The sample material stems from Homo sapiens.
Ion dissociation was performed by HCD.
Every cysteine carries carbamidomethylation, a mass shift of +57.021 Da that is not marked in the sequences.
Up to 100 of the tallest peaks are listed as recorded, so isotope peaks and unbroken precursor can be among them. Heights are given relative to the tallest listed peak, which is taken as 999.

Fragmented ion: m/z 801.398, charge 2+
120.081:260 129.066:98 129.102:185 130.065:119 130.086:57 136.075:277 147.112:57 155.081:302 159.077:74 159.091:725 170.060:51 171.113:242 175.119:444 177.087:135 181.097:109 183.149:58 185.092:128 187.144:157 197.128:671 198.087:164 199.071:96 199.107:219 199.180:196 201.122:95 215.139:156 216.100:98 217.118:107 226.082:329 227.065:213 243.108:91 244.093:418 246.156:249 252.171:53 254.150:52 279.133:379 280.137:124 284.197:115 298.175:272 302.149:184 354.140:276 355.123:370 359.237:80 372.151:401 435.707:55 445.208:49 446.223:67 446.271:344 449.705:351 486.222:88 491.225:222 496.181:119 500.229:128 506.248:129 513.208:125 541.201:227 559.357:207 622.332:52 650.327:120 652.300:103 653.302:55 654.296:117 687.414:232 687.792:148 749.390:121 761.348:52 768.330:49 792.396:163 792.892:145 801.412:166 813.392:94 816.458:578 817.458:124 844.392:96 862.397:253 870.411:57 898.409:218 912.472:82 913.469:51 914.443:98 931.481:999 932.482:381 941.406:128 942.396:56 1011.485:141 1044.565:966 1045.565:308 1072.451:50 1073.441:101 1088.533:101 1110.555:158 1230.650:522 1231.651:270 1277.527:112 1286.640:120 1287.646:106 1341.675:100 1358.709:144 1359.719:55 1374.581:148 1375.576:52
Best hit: QDQWLDEQLSIAR (confident, 99%)
Monoisotopic mass: 1600.7845 Da
From protein: Serine/threonine-protein phosphatase CPPED1 (CPPED1, Q9BRF8)
Species: Homo sapiens
Neutral mass: 1600.781 Da
Interpreted peaks: 159.091 imm. W, 175.119 y1, 201.122 int. LS, 216.100 a2, 226.082 b2-H2O, 227.065 b2-NH3, 244.093 b2, 246.156 y2, 354.140 b3-H2O, 355.123 b3-NH3, 359.237 y3, 372.151 b3, 446.271 y4, 486.222 int. LDEQ, 541.201 b4-NH3, 559.357 y5, 687.414 y6, 768.330 b6-H2O, 792.396 precursor-H2O(2+), 792.892 precursor-H2O(2+) M+1, 816.458 y7, 817.458 y7 M+1, 931.481 y8, 932.482 y8 M+1, 1044.565 y9, 1045.565 y9 M+1, 1230.650 y10, 1231.651 y10 M+1, 1341.675 y11-NH3, 1358.709 y11, 1359.719 y11 M+1